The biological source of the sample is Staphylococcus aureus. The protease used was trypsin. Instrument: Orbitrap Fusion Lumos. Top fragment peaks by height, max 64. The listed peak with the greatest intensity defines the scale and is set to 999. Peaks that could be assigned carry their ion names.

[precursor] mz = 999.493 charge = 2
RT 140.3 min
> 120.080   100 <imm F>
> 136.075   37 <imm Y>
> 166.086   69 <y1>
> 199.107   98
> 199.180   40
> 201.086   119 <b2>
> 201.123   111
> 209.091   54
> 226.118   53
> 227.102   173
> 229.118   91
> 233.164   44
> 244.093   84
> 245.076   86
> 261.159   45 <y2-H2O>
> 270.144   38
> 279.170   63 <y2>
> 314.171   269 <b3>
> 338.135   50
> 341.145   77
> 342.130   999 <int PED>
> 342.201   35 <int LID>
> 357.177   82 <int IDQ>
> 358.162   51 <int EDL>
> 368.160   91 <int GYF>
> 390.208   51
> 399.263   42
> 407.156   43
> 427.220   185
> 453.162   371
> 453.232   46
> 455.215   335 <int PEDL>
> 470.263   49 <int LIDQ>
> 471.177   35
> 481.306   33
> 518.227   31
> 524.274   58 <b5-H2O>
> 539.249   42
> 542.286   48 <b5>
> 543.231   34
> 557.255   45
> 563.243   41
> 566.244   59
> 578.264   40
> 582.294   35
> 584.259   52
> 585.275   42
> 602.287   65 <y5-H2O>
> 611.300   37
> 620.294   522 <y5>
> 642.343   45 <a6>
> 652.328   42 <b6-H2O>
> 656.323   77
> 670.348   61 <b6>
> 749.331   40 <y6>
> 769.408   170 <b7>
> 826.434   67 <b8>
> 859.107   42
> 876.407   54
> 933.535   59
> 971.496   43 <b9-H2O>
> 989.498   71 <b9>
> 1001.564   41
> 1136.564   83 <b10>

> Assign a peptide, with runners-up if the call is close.
AELIDQVGYFIEPEDLF
Confidence in the match: near certain